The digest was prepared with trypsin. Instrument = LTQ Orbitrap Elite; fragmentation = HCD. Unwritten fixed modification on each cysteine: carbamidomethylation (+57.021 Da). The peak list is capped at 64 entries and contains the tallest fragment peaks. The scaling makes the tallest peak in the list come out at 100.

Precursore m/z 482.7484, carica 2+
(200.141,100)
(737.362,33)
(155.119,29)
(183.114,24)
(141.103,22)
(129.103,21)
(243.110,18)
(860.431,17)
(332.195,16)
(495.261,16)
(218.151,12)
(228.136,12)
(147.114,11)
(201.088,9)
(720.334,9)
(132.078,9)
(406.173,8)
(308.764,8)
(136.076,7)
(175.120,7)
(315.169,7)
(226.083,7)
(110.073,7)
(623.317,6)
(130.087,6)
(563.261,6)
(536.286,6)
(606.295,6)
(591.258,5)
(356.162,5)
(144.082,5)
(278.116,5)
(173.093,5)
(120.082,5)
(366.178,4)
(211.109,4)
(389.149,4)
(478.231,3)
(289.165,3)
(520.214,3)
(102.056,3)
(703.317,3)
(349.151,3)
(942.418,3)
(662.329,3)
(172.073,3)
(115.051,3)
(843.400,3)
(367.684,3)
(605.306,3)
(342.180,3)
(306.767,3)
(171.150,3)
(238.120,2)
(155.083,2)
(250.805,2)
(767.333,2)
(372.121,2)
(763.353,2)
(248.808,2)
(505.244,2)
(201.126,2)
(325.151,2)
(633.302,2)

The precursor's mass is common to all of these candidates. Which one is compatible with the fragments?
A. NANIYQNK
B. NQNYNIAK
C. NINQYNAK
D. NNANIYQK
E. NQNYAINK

The answer is NINQYNAK, option C. Matched b and y ions: 1 for A, 4 for B, 9 for C, 1 for D and 4 for E.

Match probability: 99%
Interpreted peaks:
- y1, 147.114
- y2, 218.151
- y3, 332.195
- y4, 495.261
- y5, 623.317
- y6, 737.362
- b2, 228.136
- b3, 342.180
- b5, 633.302
- y1-18, 129.103
- y1-17, 130.087
- y2-17, 201.126
- y3-17, 315.169
- y4-17, 478.231
- y5-17, 606.295
- y6-17, 720.334
- b2-17, 211.109
- b3-17, 325.151
- a2, 200.141
- a5, 605.306
- int. NQ, 243.110
- int. YN, 278.116
- int. YNA, 349.151
- int. NQY, 406.173
- int. NQYN, 520.214
- immonium Y, 136.076